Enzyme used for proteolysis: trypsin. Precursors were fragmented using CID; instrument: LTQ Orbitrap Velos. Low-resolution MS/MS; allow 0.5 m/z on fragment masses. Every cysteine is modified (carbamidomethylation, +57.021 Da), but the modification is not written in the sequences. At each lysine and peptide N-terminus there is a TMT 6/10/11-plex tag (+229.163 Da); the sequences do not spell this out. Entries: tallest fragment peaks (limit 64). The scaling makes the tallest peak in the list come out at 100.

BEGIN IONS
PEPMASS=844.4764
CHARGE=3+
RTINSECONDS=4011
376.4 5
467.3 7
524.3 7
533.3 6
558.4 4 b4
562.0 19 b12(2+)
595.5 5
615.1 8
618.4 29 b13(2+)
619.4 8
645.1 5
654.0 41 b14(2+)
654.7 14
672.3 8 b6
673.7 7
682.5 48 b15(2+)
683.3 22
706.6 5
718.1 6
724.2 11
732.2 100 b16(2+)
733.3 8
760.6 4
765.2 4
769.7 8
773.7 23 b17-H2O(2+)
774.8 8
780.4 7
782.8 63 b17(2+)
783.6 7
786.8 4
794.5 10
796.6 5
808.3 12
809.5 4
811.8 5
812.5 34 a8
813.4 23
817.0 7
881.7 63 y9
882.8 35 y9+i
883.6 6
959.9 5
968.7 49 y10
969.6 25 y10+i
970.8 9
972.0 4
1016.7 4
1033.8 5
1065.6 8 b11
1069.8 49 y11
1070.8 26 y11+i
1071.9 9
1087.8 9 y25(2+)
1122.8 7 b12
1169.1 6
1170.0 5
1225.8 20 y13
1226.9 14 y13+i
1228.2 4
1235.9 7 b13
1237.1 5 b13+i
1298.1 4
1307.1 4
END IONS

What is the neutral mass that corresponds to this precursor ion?
It is 2530.407 Da, since (m/z − 1.00728) × 3 gives that value.

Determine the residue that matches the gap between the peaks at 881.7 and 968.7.
That is a gap of 87.0, so it matches serine (S) (residue mass 87.0).

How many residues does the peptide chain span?
A total of 27 residues.

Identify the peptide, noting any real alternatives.
AGEAGGPAPGAGLAGVTSPAVLAALAR (prob. 0.99)

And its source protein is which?
RRM domain-containing protein (PECAL_1P15690, A0A8J2S757), residues 278 to 304.

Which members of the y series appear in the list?
y9, y10, y11, y13 and y25.

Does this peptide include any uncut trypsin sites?
None were missed.

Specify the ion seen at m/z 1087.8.
The signal at m/z 1087.8 is annotated y25(2+): the last 25 residues (EAGGPAPGAGLAGVTSPAVLAALAR), charge 2+.